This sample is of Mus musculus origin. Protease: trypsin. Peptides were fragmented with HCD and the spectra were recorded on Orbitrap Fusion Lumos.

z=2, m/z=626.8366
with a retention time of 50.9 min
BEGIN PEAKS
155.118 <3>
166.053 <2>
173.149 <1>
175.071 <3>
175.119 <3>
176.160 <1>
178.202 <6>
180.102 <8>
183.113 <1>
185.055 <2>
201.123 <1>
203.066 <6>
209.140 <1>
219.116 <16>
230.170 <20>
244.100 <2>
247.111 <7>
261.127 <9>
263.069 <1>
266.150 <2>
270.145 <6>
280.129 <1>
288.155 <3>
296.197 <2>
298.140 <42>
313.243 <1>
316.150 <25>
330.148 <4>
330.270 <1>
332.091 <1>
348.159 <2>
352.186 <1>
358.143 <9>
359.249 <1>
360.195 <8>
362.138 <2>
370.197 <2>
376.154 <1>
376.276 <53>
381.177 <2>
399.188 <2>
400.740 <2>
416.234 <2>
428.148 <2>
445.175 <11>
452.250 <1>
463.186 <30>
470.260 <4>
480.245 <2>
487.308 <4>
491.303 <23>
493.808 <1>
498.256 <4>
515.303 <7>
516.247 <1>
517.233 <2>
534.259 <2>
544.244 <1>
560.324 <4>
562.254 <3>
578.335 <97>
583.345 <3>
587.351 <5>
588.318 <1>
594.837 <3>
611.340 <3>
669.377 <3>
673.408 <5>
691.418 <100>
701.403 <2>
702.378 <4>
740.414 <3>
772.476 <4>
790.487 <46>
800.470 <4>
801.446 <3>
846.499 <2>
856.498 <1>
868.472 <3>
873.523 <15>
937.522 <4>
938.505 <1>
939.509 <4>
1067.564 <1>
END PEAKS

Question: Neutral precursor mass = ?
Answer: Using (m/z − 1.00728) × 2, the mass is 1251.659 Da.

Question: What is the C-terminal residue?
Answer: Lysine [K].

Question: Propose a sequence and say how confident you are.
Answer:
* DSLM[Oxidation]VLSDK[TMT6plex] (99%)

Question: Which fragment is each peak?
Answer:
691.418 y4
578.335 y3
376.276 y1
790.487 y5
298.140 b3-H2O
463.186 b4
316.150 b3
491.303 y2
230.170 tag ion
219.116 M[Oxidation]V-CO internal
873.523 y6-CH4SO
445.175 b4-H2O
261.127 LM[Oxidation] internal
360.195 LM[Oxidation]V internal
247.111 M[Oxidation]V internal
203.066 b2
673.408 y4-H2O
498.256 b5-CH4SO
937.522 y6
560.324 y3-H2O
330.148 SLM[Oxidation]-H2O internal
772.476 y5-H2O
288.155 a3
594.837 p-CH4SO^2+
562.254 b5
611.340 b6-CH4SO
175.071 a2
399.188 b4-CH4SO
348.159 SLM[Oxidation] internal
534.259 a5
185.055 b2-H2O
544.244 b5-H2O
201.123 SL internal
359.249 y1-NH3
183.113 SL-H2O internal

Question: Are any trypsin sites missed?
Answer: No missed cleavages.

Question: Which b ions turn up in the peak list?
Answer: b2, b3, b4 and b5.

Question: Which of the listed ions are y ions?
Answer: y1, y2, y3, y4, y5 and y6.